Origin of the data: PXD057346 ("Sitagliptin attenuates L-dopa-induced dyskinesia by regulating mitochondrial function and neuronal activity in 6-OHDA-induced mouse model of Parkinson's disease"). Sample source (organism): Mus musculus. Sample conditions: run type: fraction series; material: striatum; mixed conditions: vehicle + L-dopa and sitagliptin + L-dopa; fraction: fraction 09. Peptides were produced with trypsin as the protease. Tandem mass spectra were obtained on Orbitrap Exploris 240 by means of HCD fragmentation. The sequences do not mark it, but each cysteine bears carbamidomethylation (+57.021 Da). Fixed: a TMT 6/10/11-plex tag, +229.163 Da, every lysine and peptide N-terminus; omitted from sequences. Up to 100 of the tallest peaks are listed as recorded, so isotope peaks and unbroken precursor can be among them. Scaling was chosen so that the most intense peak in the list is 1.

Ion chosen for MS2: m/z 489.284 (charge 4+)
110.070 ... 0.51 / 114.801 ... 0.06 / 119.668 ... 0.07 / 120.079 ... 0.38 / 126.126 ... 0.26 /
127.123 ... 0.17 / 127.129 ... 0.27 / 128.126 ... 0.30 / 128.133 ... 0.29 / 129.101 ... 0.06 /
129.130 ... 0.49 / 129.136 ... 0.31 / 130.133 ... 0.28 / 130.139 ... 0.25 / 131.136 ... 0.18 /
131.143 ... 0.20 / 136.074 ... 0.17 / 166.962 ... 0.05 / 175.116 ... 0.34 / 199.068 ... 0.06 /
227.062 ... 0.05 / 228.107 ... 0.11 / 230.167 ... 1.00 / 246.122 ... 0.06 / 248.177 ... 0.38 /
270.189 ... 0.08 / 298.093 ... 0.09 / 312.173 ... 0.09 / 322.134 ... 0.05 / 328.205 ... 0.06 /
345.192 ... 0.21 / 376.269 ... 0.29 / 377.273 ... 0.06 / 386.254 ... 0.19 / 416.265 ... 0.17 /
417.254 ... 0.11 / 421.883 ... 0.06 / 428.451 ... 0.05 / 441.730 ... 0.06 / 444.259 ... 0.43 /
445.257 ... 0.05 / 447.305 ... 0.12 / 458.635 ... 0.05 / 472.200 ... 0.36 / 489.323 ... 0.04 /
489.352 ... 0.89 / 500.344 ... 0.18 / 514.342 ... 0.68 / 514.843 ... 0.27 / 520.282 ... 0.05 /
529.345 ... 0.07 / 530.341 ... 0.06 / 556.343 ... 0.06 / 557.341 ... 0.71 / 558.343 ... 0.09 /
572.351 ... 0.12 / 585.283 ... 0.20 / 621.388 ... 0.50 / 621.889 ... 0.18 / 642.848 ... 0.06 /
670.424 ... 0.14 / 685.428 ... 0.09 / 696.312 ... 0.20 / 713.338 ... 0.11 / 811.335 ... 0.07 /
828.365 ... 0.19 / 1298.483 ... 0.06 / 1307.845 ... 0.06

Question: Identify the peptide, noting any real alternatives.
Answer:
* DVIIKVDQICHR	very high, 99%

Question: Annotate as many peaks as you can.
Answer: y1 = 175.12; y2 = 312.17; y3 = 472.20; y4 = 585.28; y5 = 713.34; y6 = 828.37; y8^2 = 642.85; b1 = 345.19; b2 = 444.26; b3 = 557.34; b4 = 670.42; b5^2 = 514.34; b7^2 = 621.39; y5-17 = 696.31; y6-17 = 811.34; a2 = 416.27; a3 = 529.35; internal CH = 298.09; internal KVD = 572.35; H immonium = 110.07; cleaved tag = 230.17; tag reporter = 126.13; tag reporter = 127.12; tag reporter = 127.13; tag reporter = 128.13; tag reporter = 128.13; tag reporter = 129.13; tag reporter = 129.14; tag reporter = 130.13; tag reporter = 130.14; tag reporter = 131.14; tag reporter = 131.14; b5^2 isotope = 514.84; b3 isotope = 558.34; b7^2 isotope = 621.89

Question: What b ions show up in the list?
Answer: b1, b2, b3, b4, b5 and b7.